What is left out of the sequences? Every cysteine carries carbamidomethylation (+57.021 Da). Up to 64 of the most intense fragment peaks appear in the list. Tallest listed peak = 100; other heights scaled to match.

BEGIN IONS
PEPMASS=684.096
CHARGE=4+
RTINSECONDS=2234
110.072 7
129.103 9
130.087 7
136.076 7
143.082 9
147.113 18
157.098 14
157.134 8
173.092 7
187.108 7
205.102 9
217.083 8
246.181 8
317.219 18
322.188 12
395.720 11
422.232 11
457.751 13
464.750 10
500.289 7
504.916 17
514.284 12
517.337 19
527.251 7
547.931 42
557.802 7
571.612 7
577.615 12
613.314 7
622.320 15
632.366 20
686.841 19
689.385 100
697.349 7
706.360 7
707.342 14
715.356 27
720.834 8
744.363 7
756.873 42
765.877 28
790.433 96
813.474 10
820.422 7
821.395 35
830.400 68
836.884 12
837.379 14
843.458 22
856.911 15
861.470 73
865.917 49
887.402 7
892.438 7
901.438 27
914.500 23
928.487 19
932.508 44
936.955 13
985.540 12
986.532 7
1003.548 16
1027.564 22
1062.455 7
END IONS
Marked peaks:
147.113,y1
246.181,y2
317.219,y3
517.337,y5
632.366,y6
689.385,y7
790.433,y8
395.720,y8(2+)
861.470,y9
932.508,y10
1003.548,y11
322.188,b3
928.487,b8
464.750,b8(2+)
1027.564,b9
514.284,b9(2+)
557.802,b10(2+)
622.320,b11(2+)
686.841,b12(2+)
715.356,b13(2+)
765.877,b14(2+)
830.400,b15(2+)
865.917,b16(2+)
577.615,b16(3+)
901.438,b17(2+)
936.955,b18(2+)
129.103,y1-H2O
130.087,y1-NH3
843.458,y9-H2O
422.232,y9-H2O(2+)
914.500,y10-H2O
457.751,y10-H2O(2+)
985.540,y11-H2O
613.314,b11-H2O(2+)
756.873,b14-H2O(2+)
821.395,b15-H2O(2+)
856.911,b16-H2O(2+)
892.438,b17-H2O(2+)
157.134,a2
143.082,int AA
173.092,int AT
187.108,int VS
217.083,int SE
110.072,immonium H
136.076,immonium Y
Plausible peptides:
  AIHKSYLDVSEEGTEAAAATGDSIAVK 99%
Monoisotopic mass: 2732.3505 Da
Explained intensity: 83%
Cleavages seen: 19 of 26
Protein: Serpin B11 (SERPINB11, Q96P15)
Protein's organism: Homo sapiens
Precursor neutral mass: 2732.355 Da
Order taken from the database: A1-H3, K4-D8, S23-I24

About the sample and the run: The origin of the sample is Homo sapiens. The enzyme used for digestion was trypsin. Frag. method: HCD.